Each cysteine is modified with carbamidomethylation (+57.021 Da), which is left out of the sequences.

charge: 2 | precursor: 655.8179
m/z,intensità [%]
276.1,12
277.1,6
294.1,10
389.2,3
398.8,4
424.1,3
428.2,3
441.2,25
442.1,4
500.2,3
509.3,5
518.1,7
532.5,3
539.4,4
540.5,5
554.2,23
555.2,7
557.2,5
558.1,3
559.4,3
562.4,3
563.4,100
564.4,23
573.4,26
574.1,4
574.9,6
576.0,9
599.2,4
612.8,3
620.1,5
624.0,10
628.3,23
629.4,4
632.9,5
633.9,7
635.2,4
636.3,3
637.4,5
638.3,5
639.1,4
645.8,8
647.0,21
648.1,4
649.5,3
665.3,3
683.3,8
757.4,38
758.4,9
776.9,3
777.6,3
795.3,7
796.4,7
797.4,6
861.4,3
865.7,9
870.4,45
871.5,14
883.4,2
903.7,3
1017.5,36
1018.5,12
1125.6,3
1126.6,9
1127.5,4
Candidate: LADKEAELM[+15.9949]QF [very high, 99%]
Mods: oxidation on M9
Formula: C57H91N13O20S
Calculated monoisotopic mass: 1309.6224 Da
Precursor mass error: -0.9 ppm
Matched intensity: 52%
Backbone bonds with an ion: 8 of 10
Source protein: Ribosome-recycling factor (frr, P0A807)
Organism: Escherichia coli
Cleavage: one end was not made by the enzyme
Peak annotations: 294.1 (y2 +QF) | 441.2 (y3 +M[+15.9949]) | 554.2 (y4 +L) | 683.3 (y5 +E) | 883.4 (y7 +EA) | 1126.6 (y9 +DK) | 428.2 (b4) | 557.2 (b5 +E) | 628.3 (b6 +A) | 757.4 (b7 +E) | 870.4 (b8 +L) | 1017.5 (b9 +M[+15.9949]) | 573.4 (b10^2+ +Q) | 276.1 (y2-H2O) | 424.1 (y3-NH3) | 665.3 (y5-H2O) | 647.0 (precursor-H2O^2+) | 442.1 (y3 13C) | 555.2 (y4 13C) | 629.4 (b6 13C) | 758.4 (b7 13C) | 871.5 (b8 13C) | 1018.5 (b9 13C)

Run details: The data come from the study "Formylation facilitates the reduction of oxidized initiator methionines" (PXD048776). Sampled organism(s): Escherichia coli. The study asks how formylation or acetylation of initiator methionines affects their oxidation and their enzymatic reduction by methionine sulfoxide reductases. These two runs appear to be in vitro assays of a formylated MobB N-terminal substrate reduced by MsrA or by MsrB. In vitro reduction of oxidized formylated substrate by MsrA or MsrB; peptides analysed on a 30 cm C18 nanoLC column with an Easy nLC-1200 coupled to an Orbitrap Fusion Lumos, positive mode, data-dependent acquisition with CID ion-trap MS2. Sample conditions: method: C18 nanoLC, Orbitrap Fusion Lumos, positive mode, DDA CID. Enzyme: trypsin. The method of fragmentation was CID. Fragments were measured at unit resolution, so match them within 0.5 m/z.